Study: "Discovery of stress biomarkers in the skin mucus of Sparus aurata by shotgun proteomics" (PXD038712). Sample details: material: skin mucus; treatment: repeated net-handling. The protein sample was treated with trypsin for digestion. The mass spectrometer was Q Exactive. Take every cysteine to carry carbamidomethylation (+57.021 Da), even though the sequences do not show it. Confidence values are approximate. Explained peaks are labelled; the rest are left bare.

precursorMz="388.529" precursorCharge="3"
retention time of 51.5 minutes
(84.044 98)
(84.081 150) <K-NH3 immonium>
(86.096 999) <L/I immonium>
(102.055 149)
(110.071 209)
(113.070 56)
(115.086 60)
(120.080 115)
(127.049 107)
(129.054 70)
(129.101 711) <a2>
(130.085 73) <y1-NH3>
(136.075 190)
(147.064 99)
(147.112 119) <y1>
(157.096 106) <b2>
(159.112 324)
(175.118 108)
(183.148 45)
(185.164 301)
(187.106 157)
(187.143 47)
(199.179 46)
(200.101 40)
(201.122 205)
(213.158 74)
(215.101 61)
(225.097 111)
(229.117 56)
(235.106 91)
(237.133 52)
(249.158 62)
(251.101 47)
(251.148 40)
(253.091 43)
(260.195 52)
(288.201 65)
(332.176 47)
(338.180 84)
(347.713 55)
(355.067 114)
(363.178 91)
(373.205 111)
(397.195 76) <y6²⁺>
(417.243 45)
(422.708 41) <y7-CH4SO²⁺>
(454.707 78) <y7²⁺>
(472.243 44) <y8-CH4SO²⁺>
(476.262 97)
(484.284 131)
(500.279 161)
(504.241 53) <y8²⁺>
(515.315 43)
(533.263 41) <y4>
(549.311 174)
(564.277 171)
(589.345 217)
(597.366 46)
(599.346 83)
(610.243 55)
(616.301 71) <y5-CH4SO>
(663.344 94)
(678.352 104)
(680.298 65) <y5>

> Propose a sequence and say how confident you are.
GVVDIM(+15.99)DRDK
Confidence: 0.99